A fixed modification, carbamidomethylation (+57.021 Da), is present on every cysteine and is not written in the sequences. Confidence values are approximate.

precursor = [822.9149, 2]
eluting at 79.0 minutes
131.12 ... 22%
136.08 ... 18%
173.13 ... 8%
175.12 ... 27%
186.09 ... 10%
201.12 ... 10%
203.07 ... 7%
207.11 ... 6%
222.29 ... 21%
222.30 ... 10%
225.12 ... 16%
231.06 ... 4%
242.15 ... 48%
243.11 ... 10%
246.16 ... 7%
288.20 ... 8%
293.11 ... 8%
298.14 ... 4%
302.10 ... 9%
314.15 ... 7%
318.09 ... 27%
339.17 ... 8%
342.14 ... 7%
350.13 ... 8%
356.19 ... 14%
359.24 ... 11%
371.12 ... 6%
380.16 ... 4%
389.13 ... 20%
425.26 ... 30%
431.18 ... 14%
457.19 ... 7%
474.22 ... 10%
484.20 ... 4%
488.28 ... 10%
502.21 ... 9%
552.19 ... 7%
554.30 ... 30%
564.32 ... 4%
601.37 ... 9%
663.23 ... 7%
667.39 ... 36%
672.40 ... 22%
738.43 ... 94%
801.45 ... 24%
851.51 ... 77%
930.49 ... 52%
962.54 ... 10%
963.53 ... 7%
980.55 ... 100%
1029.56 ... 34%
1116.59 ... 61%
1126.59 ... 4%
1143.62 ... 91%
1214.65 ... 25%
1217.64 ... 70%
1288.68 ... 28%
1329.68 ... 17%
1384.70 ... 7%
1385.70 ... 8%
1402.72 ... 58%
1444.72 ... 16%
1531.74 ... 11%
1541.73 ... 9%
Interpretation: LSDDAYEIALEHIR
P(correct): 99%
Not ruled out: none in contention
Modified residues: none; Monoisotopic mass: 1643.8155 Da; Error: -0.2 ppm; Backbone bonds with an ion: 13 of 13; Protein: AAA+ ATPase domain-containing protein (KK1_027962, A0A151S648); Protein's organism: Cajanus cajan
Labelled peaks: 136.08 = immonium Y | 173.13 = a2 | 175.12 = y1 | 201.12 = b2 | 203.07 = internal SD | 231.06 = internal DD | 288.20 = y2 | 293.11 = internal YE | 298.14 = b3-H2O | 302.10 = internal DDA | 318.09 = internal SDD | 350.13 = internal DAY | 389.13 = internal SDDA | 425.26 = y3 | 431.18 = b4 | 474.22 = a5 | 484.20 = b5-H2O | 502.21 = b5 | 554.30 = y4 | 667.39 = y5 | 738.43 = y6 | 851.51 = y7 | 962.54 = y8-H2O | 963.53 = y8-NH3 | 980.55 = y8 | 1126.59 = y9-NH3 | 1143.62 = y9 | 1214.65 = y10 | 1329.68 = y11 | 1531.74 = y13

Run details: Species: Cajanus cajan. Sample details: material: leaf. Digestion of the proteins employed trypsin. Acquisition instrument: Q Exactive HF.